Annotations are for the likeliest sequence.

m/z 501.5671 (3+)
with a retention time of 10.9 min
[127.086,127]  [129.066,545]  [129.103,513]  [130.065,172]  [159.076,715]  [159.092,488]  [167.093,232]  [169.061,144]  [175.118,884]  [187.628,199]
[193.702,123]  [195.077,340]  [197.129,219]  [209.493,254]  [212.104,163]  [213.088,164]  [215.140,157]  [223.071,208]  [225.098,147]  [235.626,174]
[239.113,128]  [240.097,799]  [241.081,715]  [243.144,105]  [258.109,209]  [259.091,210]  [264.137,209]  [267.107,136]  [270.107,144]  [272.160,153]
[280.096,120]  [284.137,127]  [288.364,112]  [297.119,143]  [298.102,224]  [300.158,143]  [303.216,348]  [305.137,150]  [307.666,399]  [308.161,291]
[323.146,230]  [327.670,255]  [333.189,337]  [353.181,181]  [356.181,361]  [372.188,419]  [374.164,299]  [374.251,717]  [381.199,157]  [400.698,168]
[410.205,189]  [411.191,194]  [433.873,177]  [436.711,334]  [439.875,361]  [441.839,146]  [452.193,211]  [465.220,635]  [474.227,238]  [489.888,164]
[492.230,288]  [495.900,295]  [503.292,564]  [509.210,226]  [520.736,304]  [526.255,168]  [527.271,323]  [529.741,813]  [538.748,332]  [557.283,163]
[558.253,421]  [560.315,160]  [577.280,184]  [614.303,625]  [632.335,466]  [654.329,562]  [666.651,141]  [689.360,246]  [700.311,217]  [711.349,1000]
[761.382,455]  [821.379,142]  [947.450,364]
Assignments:
m/z 175.118: y1
m/z 333.189: y3
m/z 527.271: y4
m/z 264.137: y4^2+
m/z 614.303: y5
m/z 711.349: y6
m/z 356.181: y6^2+
m/z 526.255: y9^2+
m/z 439.875: y11^3+
m/z 323.146: b3
m/z 452.193: b4
m/z 509.210: b5
m/z 169.061: b2-NH3
m/z 305.137: b3-H2O
m/z 495.900: prec-NH3^3+
m/z 159.092: immonium W
Best match: ANHEGPWPSH(+57.02)GTR
Chance of being right: 0.75
Other possibilities: other (0.25)

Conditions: Sample origin: Mus musculus. Co-immunoprecipitates from RAW264.7 cells separated by SDS-PAGE, silver stained, in-gel reduced (DTT), alkylated (IAM), trypsin digested; nano-LC on C18 trap and analytical column (EASY-nLC 1200) with Q Exactive HF. Sample details: strain: RAW264.7; material: macrophage cells; extract: co-immunoprecipitate, in-gel tryptic digest. The proteins underwent trypsin digestion. The spectra come from Q Exactive HF, and fragmentation was by HCD.